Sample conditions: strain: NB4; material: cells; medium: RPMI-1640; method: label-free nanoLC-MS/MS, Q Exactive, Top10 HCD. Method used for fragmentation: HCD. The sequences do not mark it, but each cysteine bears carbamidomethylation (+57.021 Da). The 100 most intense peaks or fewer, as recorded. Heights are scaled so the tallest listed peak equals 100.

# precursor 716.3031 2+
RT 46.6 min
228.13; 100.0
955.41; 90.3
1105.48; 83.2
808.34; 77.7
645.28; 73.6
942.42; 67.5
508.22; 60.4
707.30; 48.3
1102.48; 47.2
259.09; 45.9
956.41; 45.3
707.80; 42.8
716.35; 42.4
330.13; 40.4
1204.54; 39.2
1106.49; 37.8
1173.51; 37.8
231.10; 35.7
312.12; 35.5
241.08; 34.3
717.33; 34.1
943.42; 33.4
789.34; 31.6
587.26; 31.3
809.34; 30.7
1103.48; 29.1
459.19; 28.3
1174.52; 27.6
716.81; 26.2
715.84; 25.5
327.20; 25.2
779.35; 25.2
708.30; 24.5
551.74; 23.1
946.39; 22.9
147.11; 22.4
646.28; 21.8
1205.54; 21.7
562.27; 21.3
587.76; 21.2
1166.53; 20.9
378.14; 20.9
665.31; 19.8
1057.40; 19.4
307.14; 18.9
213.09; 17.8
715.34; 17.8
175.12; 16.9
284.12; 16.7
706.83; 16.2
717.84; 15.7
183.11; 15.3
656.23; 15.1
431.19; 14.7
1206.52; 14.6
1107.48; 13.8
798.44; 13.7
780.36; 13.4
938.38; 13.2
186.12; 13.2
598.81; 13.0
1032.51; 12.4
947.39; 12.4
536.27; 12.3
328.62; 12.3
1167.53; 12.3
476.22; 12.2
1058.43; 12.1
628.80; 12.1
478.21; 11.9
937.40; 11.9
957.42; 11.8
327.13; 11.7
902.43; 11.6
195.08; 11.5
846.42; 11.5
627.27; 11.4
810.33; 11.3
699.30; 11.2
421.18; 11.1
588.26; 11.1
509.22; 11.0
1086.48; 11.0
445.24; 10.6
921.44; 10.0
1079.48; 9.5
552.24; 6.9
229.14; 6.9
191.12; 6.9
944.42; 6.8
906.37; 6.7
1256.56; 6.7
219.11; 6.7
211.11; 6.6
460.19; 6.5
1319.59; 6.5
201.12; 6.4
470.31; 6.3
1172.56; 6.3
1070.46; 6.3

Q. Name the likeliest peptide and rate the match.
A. EEAFFYHSNCK (confident, 99%)

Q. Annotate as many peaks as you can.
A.
m/z 955.41: y7
m/z 808.34: y6
m/z 645.28: y5
m/z 508.22: y4
m/z 707.30: p-H2O^2+
m/z 1102.48: y8
m/z 259.09: b2
m/z 956.41: y7 iso1
m/z 707.80: p-H2O^2+ iso1
m/z 330.13: b3
m/z 1173.51: y9
m/z 231.10: a2
m/z 312.12: b3-H2O
m/z 241.08: b2-H2O
m/z 587.26: y9^2+
m/z 809.34: y6 iso1
m/z 1103.48: y8 iso1
m/z 459.19: b4-H2O
m/z 1174.52: y9 iso1
m/z 708.30: p-H2O^2+ iso2
m/z 551.74: y8^2+
m/z 147.11: y1
m/z 646.28: y5 iso1
m/z 587.76: y9^2+ iso1
m/z 307.14: y2
m/z 938.38: y7-NH3
m/z 478.21: y7^2+
m/z 937.40: y7-H2O
m/z 627.27: y5-H2O
m/z 421.18: y3
m/z 588.26: y9^2+ iso2
m/z 509.22: y4 iso1
m/z 552.24: y8^2+ iso1
m/z 191.12: internal AF-CO
m/z 906.37: b7-H2O
m/z 219.11: internal AF
m/z 460.19: b4-H2O iso1